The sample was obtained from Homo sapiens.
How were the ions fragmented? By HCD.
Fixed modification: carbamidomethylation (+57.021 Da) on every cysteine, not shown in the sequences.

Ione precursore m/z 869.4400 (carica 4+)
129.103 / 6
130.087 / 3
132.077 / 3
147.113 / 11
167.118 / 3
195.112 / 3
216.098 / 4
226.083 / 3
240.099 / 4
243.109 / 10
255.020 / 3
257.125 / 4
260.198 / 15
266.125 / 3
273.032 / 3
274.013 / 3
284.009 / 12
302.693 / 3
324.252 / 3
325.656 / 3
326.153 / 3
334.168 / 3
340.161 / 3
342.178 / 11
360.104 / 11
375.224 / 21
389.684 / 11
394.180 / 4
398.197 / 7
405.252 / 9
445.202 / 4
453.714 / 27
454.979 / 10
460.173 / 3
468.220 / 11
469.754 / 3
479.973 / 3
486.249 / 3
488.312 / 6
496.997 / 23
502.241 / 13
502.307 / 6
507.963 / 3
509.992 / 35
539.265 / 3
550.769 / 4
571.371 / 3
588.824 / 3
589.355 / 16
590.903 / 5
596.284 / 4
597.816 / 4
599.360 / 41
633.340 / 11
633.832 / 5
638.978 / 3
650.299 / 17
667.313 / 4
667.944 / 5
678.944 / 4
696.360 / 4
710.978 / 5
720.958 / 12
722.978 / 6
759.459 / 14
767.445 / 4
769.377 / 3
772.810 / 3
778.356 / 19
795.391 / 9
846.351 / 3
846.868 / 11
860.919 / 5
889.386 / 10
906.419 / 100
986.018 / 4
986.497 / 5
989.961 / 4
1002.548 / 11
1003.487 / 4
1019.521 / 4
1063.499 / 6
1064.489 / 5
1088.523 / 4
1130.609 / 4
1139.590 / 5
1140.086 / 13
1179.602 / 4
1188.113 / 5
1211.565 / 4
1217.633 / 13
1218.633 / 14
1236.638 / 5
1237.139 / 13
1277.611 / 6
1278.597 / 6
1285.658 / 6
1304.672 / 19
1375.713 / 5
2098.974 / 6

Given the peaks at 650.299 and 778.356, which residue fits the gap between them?
The separation is 128.057, consistent with glutamine (Q) at residue mass 128.059.

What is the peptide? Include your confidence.
HQQQQQQPPPPPIPANGQQASSQNEGLTIDLK
Match probability: 0.99

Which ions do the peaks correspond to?
129.103 y1-H2O+; 130.087 y1-NH3+; 147.113 y1+; 167.118 int. PP-CO; 195.112 int. PP; 216.098 int. SQ; 243.109 int. QN; 257.125 int. QQ; 260.198 y2+; 266.125 b2+; 325.656 b5++; 340.161 int. PANG; 375.224 y3+; 389.684 b6++; 394.180 b3+; 405.252 int. PPPI; 445.202 b7-NH3++; 453.714 b7++; 468.220 int. PANGQ; 488.312 y4+; 502.241 b8++; 502.307 int. PPPPI; 550.769 b9++; 589.355 y5+; 596.284 int. PANGQQ; 599.360 int. PPPPPI; 650.299 b5+; 759.459 y7+; 778.356 b6+; 889.386 b7-NH3+; 906.419 b7+; 986.497 b18++; 1002.548 y9+; 1003.487 b8+; 1130.609 y10+; 1139.590 y22++; 1140.086 y22++ isotope; 1179.602 y23-NH3++; 1188.113 y23++; 1217.633 y11+; 1218.633 y11+ isotope; 1236.638 y24++; 1237.139 y24++ isotope; 1277.611 b11-NH3+; 1304.672 y12+; 1375.713 y13+